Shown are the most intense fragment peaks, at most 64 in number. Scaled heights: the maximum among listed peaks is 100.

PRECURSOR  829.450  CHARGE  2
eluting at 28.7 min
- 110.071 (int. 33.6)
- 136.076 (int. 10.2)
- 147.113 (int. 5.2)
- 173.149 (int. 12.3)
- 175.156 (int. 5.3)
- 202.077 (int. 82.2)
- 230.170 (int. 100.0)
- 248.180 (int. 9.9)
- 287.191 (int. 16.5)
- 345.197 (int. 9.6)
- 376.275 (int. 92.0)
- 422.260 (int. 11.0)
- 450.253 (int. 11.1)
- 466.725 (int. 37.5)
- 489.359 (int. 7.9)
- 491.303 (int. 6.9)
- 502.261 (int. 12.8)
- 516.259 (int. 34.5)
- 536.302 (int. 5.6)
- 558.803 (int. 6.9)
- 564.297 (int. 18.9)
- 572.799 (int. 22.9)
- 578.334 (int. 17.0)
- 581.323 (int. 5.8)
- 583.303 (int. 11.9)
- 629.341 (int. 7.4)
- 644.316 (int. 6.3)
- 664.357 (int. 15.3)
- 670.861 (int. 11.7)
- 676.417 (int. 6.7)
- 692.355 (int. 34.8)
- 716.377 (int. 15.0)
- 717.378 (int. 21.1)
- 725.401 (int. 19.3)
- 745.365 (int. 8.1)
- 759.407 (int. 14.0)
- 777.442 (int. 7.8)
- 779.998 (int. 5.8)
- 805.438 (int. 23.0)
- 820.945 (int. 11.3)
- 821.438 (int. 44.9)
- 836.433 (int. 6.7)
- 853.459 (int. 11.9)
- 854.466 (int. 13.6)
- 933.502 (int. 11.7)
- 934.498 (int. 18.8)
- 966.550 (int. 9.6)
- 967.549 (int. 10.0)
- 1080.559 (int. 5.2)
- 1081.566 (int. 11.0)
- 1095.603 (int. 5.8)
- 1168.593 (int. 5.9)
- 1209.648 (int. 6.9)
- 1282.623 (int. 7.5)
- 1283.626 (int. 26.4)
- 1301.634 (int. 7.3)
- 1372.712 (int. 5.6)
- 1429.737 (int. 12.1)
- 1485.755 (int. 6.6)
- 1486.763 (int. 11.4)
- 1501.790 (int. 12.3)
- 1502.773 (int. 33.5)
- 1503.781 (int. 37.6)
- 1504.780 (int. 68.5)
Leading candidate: [+229.1629]-GYNQIQFSDK[+229.1629]
ID confidence: near certain
Other possibilities: none in contention
Modified residues: a TMT 6/10/11-plex tag on the N-terminus and a TMT 6/10/11-plex tag on K10; Monoisotopic mass: 1656.8877 Da; Explained intensity: 38%; Neutral mass: 1656.885 Da; Termini: one end was not made by the enzyme
Peak assignments:
immonium Y 136.08
intact tag 230.17
b1 287.19
y1 376.28
a2 422.26
b2 450.25
y2 491.30
a3 536.30
b3 564.30
y3 578.33
a4 664.36
b4 692.36
y4 725.40
a5 777.44
b5 805.44
y5-NH3 836.43
y5 853.46
b6 933.50
y6 966.55
y6 M+1 967.55
b7 1080.56
b9 1282.62

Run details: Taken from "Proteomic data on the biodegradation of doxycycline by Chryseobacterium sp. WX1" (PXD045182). The specimen is from Chryseobacterium sp. P567. The sample: strain: WX1; material: cells; time: 24 h; medium: doxycycline degradation medium. Cleaved with trypsin. The instrument was Orbitrap Exploris 480, and the fragmentation method was HCD.